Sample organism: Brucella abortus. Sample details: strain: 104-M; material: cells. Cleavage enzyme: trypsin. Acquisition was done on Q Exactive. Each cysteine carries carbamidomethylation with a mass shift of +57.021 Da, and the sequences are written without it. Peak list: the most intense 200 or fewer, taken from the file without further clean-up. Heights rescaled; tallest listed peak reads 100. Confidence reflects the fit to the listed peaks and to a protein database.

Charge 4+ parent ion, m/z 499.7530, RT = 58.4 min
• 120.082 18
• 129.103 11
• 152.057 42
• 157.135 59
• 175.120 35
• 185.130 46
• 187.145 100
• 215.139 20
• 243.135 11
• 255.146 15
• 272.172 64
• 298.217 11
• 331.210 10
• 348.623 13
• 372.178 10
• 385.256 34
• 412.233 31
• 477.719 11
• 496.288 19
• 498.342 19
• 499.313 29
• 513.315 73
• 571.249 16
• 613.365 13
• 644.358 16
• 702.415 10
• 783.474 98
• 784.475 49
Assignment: ALLEEFKYDNEMQIPR (prob. 0.90)
PTMs: none; Matched intensity: 49%; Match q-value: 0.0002; Protein match: Large ribosomal subunit protein uL5 (rplE, Q57CS0); Neutral mass: 1994.983 Da
Fragment annotation: 120.082 (imm. F), 157.135 (a2), 175.120 (y1), 185.130 (b2), 215.139 (int. LE-CO), 243.135 (int. LE), 255.146 (y2-NH3), 272.172 (y2), 298.217 (b3), 372.178 (int. LEE), 385.256 (y3), 496.288 (y4-NH3), 513.315 (y4), 644.358 (y5)